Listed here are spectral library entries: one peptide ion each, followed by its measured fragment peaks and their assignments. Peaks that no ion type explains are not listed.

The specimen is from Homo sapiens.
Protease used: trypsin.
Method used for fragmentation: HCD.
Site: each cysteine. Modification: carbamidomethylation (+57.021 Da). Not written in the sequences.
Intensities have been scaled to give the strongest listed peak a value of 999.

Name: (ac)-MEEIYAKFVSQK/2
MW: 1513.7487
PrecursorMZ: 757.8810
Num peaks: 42
120.081 49 immonium F
129.102 217 y1-H2O
130.086 98 y1-NH3
136.076 67 immonium Y
146.063 169 a1
147.113 199 y1
174.058 384 b1
216.098 52 int. SQ
231.097 57 int. EE-CO
241.082 115 int. EE-H2O
257.160 56 y2-H2O
258.144 76 y2-NH3
259.092 683 int. EE
275.171 55 y2
303.101 583 b2
362.203 373 y3
372.177 53 int. EEI
404.149 51 a3
432.143 999 b3
461.272 140 y4
485.771 102 y8++
510.272 43 int. YAKF
517.233 67 a4
542.315 151 y9++
545.228 451 b4
606.834 128 y10++
608.341 290 y5
662.352 114 y11-H2O++
671.357 207 y11++
708.288 143 b5
736.435 291 y6
748.871 75 p-H2O++
749.375 88 p-NH3++
779.324 65 b6
807.474 439 y7
952.527 44 y8-H2O
953.513 78 y8-NH3
970.536 933 y8
1083.618 260 y9
1153.557 74 b9
1212.664 132 y10
1341.701 69 y11
Estimated probability: 99%

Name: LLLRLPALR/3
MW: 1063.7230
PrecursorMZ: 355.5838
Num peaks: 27
112.087 12 immonium R-NH3
158.093 25 y1-NH3
175.120 139 y1
199.182 220 a2
227.176 48 b2
228.651 18 y4++
248.685 13 b4++
270.194 29 y2-H2O
271.178 15 y2-NH3
288.204 17 y2
359.242 33 y3
363.244 56 y6++
383.278 46 int. LLR
411.276 27 y7-NH3++
419.787 999 y7++
439.268 13 y4-NH3
456.295 163 y4
467.818 13 y8-NH3++
468.368 13 a4
476.329 782 y8++
496.363 43 b4
569.380 102 y5
609.446 11 b5
708.454 42 y6-NH3
749.546 23 a7
777.536 33 b7
821.540 23 y7-NH3
Estimated probability: 99%